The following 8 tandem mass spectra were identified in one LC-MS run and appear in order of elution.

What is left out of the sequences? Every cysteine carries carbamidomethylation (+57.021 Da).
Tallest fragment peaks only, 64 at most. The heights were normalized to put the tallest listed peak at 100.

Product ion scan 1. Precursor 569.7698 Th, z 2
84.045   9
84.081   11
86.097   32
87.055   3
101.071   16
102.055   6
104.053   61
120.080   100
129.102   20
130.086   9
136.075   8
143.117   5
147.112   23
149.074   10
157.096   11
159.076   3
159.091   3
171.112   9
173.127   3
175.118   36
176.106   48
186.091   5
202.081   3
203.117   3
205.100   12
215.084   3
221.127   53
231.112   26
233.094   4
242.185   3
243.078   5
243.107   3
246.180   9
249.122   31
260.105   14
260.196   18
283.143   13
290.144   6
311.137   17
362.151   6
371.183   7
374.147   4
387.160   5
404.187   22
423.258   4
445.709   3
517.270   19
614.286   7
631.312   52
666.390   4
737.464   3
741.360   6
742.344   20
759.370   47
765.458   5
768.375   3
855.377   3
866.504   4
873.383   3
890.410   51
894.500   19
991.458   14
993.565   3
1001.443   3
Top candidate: FTMQNLNDR
Estimated confidence: 99%
Modified residues: none
Precursor error: +1.2 ppm
Explained peaks: 120.080 is immonium F; 104.053 is immonium M; 221.127 is a(2); 631.312 is y(5); 890.410 is y(7); 759.370 is y(6); 175.118 is y(1); 86.097 is immonium L/I; 249.122 is b(2); 231.112 is b(2)-H2O; 404.187 is y(3); 742.344 is y(6)-NH3; 517.270 is y(4); 101.071 is immonium Q; 260.105 is internal-MQ; 991.458 is y(8); 205.100 is internal-TM-CO; 84.045 is immonium Q-NH3; 614.286 is y(5)-NH3; 371.183 is y(6)-H2O++; 362.151 is b(3)-H2O; 290.144 is y(2); 741.360 is y(6)-H2O; 387.160 is y(3)-NH3; 233.094 is internal-TM; 374.147 is internal-MQN; 243.107 is internal-QN; 445.709 is y(7)++; 87.055 is immonium N; 215.084 is internal-TM-H2O; 873.383 is y(7)-NH3

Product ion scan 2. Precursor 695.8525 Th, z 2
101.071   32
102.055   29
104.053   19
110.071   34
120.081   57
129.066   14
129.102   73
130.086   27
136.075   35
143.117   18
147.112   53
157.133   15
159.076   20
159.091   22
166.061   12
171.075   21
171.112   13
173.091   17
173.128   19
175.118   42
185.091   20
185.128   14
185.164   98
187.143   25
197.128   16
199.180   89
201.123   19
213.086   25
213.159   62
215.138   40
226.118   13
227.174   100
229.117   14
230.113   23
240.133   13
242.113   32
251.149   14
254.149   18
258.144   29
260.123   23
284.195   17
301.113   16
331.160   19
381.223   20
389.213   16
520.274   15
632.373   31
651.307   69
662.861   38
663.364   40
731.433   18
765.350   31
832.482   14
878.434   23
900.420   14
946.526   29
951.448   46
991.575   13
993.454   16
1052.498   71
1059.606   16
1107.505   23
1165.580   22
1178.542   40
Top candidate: VLANDLNPESYR
Estimated confidence: 99%
Modified residues: none
Precursor error: +1.2 ppm
Taxon: Sparus aurata
Explained peaks: 185.164 is a(2); 651.307 is y(5); 213.159 is b(2); 175.118 is y(1); 1178.542 is y(10); 136.075 is immonium Y; 765.350 is y(6); 102.055 is immonium E; 1107.505 is y(9); 878.434 is y(7); 284.195 is b(3); 301.113 is internal-AND; 993.454 is y(8)
Probably mixed in: TSAALNTVGTVISR, charge 2, m/z 695.39; its peaks: 260.123 is b(3); 331.160 is b(4); 632.373 is y(6); 731.433 is y(7); 832.482 is y(8); 946.526 is y(9); 1059.606 is y(10)

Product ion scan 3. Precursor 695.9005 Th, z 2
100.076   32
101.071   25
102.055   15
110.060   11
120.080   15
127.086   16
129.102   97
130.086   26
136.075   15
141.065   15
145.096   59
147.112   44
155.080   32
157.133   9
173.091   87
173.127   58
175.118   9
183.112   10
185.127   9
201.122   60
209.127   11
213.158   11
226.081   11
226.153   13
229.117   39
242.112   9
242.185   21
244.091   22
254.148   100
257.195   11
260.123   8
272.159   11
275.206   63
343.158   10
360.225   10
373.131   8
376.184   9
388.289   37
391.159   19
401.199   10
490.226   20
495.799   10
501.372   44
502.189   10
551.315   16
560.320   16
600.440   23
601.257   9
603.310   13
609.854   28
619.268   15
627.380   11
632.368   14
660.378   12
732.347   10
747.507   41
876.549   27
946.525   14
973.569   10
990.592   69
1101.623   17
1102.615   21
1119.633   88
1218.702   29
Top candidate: ATVENEFVLLKK
Estimated confidence: 99%
Modified residues: none
Precursor error: -0.2 ppm
Taxon: Sparus aurata
Explained peaks: 254.148 is b(3)-H2O; 129.102 is y(1)-H2O; 1119.633 is y(9); 173.091 is b(2); 990.592 is y(8); 275.206 is y(2); 201.122 is internal-TV; 145.096 is a(2); 173.127 is internal-TV-CO; 147.112 is y(1); 501.372 is y(4); 747.507 is y(6); 229.117 is internal-VE; 388.289 is y(3); 155.080 is b(2)-H2O; 1218.702 is y(10); 609.854 is y(10)++; 876.549 is y(7); 130.086 is y(1)-NH3; 600.440 is y(5); 244.091 is internal-EN; 242.185 is internal-LK; 1102.615 is y(9)-NH3; 490.226 is internal-NEFV; 391.159 is internal-NEF; 1101.623 is y(9)-H2O; 551.315 is y(9)-H2O++; 560.320 is y(9)++; 120.080 is immonium F; 102.055 is immonium E; 660.378 is y(11)++; 226.081 is internal-EN-H2O; 257.195 is y(2)-H2O; 213.158 is internal-VL; 272.159 is b(3); 973.569 is y(8)-NH3; 360.225 is internal-FVL; 183.112 is internal-TV-H2O; 401.199 is b(4); 495.799 is y(8)++; 343.158 is internal-VEN; 376.184 is internal-EFV; 373.131 is internal-ENE

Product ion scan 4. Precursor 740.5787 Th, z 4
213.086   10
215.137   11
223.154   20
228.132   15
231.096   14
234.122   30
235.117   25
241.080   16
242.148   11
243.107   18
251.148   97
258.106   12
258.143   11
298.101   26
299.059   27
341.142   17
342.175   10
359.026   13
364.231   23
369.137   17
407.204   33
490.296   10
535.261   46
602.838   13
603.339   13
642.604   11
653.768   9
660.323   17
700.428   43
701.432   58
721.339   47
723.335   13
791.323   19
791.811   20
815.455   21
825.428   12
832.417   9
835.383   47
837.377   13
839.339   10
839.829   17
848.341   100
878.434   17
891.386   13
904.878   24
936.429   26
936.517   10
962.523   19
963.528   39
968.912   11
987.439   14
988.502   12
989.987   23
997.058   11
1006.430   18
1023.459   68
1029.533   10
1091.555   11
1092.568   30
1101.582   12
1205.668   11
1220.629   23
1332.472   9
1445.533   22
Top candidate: IHLDDENESDHFENLQSTNWQTMR
Estimated confidence: 99%
Modified residues: none
Precursor error: +0.6 ppm
Taxon: Sparus aurata
Explained peaks: 848.341 is b(14)++; 251.148 is b(2); 1023.459 is y(8); 835.383 is y(6); 721.339 is y(5); 535.261 is y(4); 407.204 is y(3); 936.429 is y(7); 904.878 is b(15)++; 364.231 is b(3); 223.154 is a(2); 791.323 is b(13)++; 1006.430 is y(8)-NH3; 839.829 is b(14)-NH3++; 228.132 is internal-NL; 242.148 is internal-LQ; 968.912 is b(16)++; 839.339 is b(14)-H2O++
Probably mixed in: EEGAEFDPITLTR, charge 2, m/z 739.36; its peaks: 490.296 is y(4); 700.428 is y(6); 815.455 is y(7); 962.523 is y(8)

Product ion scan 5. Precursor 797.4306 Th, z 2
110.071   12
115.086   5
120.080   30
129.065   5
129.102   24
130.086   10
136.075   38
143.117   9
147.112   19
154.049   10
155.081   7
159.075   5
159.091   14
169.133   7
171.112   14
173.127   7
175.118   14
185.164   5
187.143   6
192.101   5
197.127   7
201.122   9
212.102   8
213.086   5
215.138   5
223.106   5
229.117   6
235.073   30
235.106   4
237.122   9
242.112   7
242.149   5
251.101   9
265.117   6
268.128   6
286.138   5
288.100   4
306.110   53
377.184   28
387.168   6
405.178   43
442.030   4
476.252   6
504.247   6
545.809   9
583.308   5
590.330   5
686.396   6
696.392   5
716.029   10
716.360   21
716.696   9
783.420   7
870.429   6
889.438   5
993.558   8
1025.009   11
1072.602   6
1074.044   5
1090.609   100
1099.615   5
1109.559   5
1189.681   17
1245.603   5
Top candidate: SM(+15.99)AVVPPISLSTTFK
Estimated confidence: 99%
Modified residues: oxidation on M2
Precursor error: -1.1 ppm
Taxon: Sparus aurata
Explained peaks: 1090.609 is y(10); 306.110 is b(3); 405.178 is b(4); 235.073 is b(2); 120.080 is immonium F; 377.184 is a(4); 129.102 is y(1)-H2O; 147.112 is y(1); 1189.681 is y(11); 171.112 is internal-AV; 130.086 is y(1)-NH3; 545.809 is y(10)++; 201.122 is internal-IS; 143.117 is internal-AV-CO; 993.558 is y(9); 169.133 is internal-VP-CO; 783.420 is y(7); 173.127 is internal-IS-CO; 197.127 is internal-VP; 242.112 is b(3)-CH4SO; 1072.602 is y(10)-H2O; 387.168 is b(4)-H2O; 504.247 is b(5); 476.252 is a(5); 583.308 is y(5); 696.392 is y(6); 288.100 is b(3)-H2O

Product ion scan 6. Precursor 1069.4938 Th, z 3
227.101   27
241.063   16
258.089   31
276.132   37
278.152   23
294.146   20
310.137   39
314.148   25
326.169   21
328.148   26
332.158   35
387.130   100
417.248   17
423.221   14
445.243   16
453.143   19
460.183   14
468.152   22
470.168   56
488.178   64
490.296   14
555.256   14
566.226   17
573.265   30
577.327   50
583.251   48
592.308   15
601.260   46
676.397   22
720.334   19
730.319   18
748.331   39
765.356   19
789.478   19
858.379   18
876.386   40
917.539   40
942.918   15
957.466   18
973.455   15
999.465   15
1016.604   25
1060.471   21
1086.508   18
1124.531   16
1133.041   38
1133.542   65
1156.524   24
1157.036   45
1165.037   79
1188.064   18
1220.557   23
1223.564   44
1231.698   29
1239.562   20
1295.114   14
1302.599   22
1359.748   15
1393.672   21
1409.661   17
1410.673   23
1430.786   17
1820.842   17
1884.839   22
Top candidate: CPETVFQP(+15.99)SFIGM(+15.99)ESAGIHETTYNSIMK
Estimated confidence: 90%
Modified residues: oxidation on P8 and oxidation on M13
Precursor error: +5.9 ppm
Taxon: Sparus aurata
Explained peaks: 387.130 is b(3); 488.178 is b(4); 470.168 is b(4)-H2O; 1223.564 is y(10); 310.137 is internal-PET-H2O; 258.089 is b(2); 328.148 is internal-PET; 278.152 is y(2); 1884.839 is y(17); 1393.672 is y(12); 957.466 is y(8); 1086.508 is y(9); 1820.842 is y(17)-CH4SO; 942.918 is y(17)++; 592.308 is y(5); 999.465 is y(18)++; 460.183 is a(4)

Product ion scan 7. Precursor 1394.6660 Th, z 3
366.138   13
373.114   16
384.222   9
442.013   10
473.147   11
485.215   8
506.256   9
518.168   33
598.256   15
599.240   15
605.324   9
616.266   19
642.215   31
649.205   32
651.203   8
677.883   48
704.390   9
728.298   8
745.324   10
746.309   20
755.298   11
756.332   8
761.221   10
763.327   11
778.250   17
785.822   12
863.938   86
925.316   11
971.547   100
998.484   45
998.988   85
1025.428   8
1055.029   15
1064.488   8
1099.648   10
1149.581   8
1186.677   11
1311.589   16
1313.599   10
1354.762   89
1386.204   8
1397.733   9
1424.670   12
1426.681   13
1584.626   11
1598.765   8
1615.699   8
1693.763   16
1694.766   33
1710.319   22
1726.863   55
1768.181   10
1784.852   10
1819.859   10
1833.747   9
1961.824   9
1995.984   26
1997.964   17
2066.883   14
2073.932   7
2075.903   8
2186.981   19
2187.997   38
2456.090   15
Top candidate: SNTGGQAFPQCVFDHWQILPGDPCDPASKPGIVVTETR
Estimated confidence: 90%
Modified residues: only the fixed ones
Precursor error: +0.6 ppm
Explained peaks: 971.547 is y(9); 1354.762 is y(13); 863.938 is y(16)++; 998.988 is y(19)++ M+1; 1726.863 is y(16); 677.883 is y(13)++; 998.484 is y(19)++; 2187.997 is b(19) M+1; 642.215 is internal-PGDPCD; 1995.984 is y(19); 1710.319 is y(30)++; 746.309 is b(8)-NH3; 2186.981 is b(19); 616.266 is b(7); 373.114 is internal-DPC; 1055.029 is y(20)++; 598.256 is b(7)-H2O; 599.240 is b(7)-NH3; 2456.090 is b(22); 1186.677 is y(11); 763.327 is b(8); 745.324 is b(8)-H2O; 1099.648 is y(10); 506.256 is y(4); 384.222 is internal-PASK; 704.390 is y(6); 605.324 is y(5); 485.215 is internal-PQCV; 2073.932 is b(18)

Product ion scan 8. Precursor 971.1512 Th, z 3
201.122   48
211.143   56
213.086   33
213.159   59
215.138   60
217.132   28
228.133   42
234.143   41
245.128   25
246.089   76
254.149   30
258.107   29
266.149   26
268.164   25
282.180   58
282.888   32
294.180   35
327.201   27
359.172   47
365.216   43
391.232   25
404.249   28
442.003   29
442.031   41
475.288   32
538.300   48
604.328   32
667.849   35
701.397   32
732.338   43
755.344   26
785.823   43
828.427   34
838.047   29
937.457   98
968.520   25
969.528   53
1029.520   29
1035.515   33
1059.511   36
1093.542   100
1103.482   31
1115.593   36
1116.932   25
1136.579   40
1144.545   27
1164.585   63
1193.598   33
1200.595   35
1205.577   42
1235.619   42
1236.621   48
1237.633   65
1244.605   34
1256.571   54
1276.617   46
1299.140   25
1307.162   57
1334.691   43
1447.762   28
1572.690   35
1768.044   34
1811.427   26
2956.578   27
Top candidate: NM(+15.99)ITGTSQADCGVLIVAAGVGEFEAGISK
Estimated confidence: 90%
Modified residues: oxidation on M2
Precursor error: +7.4 ppm
Taxon: Sparus aurata
Explained peaks: 1093.542 is y(11); 937.457 is y(9); 1237.633 is y(13) M+2; 1164.585 is y(12); 1236.621 is y(13) M+1; 1334.691 is y(14); 1235.619 is y(13); 228.133 is internal-AGV; 234.143 is y(2); 667.849 is y(14)++; 475.288 is y(5); 604.328 is y(6); 258.107 is internal-EAG; 1447.762 is y(15); 404.249 is y(4)

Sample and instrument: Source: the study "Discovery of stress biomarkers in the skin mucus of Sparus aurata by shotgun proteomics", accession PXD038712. This sample is of Sparus aurata origin. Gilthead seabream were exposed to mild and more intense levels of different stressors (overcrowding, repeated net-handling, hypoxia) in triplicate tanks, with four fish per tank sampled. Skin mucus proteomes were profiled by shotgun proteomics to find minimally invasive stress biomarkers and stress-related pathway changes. Sample conditions: material: skin mucus; treatment: hypoxia. Enzyme used for proteolysis: trypsin. The mass spectrometer used for acquisition was Q Exactive.